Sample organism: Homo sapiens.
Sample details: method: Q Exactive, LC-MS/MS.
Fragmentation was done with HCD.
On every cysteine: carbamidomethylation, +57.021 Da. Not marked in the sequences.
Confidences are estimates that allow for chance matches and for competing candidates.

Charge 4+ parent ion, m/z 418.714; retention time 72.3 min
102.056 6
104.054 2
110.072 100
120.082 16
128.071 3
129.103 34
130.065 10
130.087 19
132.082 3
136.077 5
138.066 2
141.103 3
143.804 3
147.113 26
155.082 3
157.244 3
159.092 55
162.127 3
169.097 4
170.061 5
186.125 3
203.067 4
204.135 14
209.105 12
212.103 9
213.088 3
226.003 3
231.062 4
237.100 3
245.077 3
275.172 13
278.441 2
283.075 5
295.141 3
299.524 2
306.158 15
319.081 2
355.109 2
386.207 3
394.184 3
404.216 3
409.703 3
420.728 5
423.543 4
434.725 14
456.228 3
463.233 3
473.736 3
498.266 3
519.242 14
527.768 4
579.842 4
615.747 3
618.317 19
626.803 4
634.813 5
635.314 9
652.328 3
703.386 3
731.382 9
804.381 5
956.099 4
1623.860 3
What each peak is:
- 147.113: y_1 +K
- 204.135: y_2 +G
- 275.172: y_3 +A
- 404.216: y_4 +E
- 519.242: y_5 +D
- 618.317: y_6 +V
- 804.381: y_7 +W
- 635.314: y_11++
- 456.228: y_12+++ +P
- 169.097: b_2 +PA
- 306.158: b_3 +H
- 731.382: b_7
- 434.725: b_8++ +H
- 527.768: b_9++ +W
- 634.813: b_11++ +VD
- 423.543: b_11+++
- 129.103: y_1-H2O
- 130.087: y_1-NH3
- 186.125: y_2-H2O
- 386.207: y_4-H2O
- 394.184: y_7-NH3++
- 626.803: y_11-NH3++
- 141.103: a_2
- 703.386: a_7
- 209.105: int. AH
- 212.103: int. PN
- 245.077: int. DE
- 102.056: imm. E
- 110.072: imm. H
- 159.092: imm. W
Suggested sequence: PAHPNTLHWVDEAGK (prob. 99%)
Theoretical neutral mass: 1670.8165 Da; Bond coverage: 11 of 14; Protein match: Transferrin receptor protein 2 (TFR2, Q9UP52); Neutral mass: 1670.827 Da; Stretches of unproven order: P1-A2, N5-L7